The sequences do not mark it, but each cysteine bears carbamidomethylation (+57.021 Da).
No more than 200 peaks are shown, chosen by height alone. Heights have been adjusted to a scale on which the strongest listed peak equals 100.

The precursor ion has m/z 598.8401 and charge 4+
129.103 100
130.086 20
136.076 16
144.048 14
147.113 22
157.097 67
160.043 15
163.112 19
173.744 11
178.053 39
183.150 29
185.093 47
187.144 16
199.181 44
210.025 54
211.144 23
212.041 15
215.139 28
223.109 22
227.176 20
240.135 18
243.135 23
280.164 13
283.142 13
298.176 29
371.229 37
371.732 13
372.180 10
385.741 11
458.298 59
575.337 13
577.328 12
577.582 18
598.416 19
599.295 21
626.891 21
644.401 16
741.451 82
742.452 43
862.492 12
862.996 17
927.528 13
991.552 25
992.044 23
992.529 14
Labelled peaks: 147.113 [y1]; 458.298 [y4]; 644.401 [y6]; 741.451 [y7]; 371.229 [y7++]; 626.891 [y12++]; 862.492 [y16++]; 575.337 [y16+++]; 991.552 [y18++]; 185.093 [b2]; 298.176 [b3]; 129.103 [y1-H2O]; 130.086 [y1-NH3]; 280.164 [b3-H2O]; 157.097 [a2]; 183.150 [internal PL-CO]; 187.144 [internal TL-CO]; 199.181 [internal LI-CO]; 211.144 [internal PL]; 215.139 [internal TL]; 227.176 [internal LI]; 243.135 [internal IE]; 372.180 [internal IEE]; 371.732 [y7++ isotope]; 742.452 [y7 isotope]; 862.996 [y16++ isotope]
Candidate peptides:
1. SPLIEELDDKGVVQKPSVPTLK - probable, 90%
Modifications: none
Monoisotopic mass: 2391.3261 Da
Precursor mass error: +2.2 ppm
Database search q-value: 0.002

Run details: For digestion, trypsin was used. MS2 spectra: HCD, acquired on Q Exactive.